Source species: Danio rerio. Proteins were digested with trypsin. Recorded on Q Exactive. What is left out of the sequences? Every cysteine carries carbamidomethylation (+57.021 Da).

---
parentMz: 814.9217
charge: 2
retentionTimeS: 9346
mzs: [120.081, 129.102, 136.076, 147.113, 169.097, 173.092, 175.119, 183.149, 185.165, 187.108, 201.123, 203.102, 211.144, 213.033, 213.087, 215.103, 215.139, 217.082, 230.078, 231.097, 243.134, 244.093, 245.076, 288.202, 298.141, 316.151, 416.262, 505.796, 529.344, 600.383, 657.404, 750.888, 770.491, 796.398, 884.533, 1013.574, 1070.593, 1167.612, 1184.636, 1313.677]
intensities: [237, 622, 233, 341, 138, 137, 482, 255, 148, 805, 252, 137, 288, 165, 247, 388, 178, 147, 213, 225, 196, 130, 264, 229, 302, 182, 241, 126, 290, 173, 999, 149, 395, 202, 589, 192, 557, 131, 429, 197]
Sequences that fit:
1) DVTENGENLGALQLR [probable, 90%]
Chemical formula: C67H113N21O26 | Theoretical neutral mass: 1627.8166 Da | Bonds covered: 13 of 14 | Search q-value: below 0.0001 | Protein: Laminin subunit alpha-2 isoform X1 (lama2, A0AC58I1T2) | Stretches of unproven order: D1-V2
Annotation: {"175.119": "y1", "288.202": "y2", "416.262": "y3", "529.344": "y4", "600.383": "y5", "657.404": "y6", "770.491": "y7", "884.533": "y8", "1013.574": "y9", "1070.593": "y10", "1184.636": "y11", "1313.677": "y12", "215.103": "b2", "316.151": "b3", "1167.612": "y11-NH3", "298.141": "b3-H2O", "187.108": "a2", "201.123": "VT internal", "203.102": "TE-CO internal", "213.087": "TE-H2O internal", "231.097": "TE internal", "244.093": "EN internal"}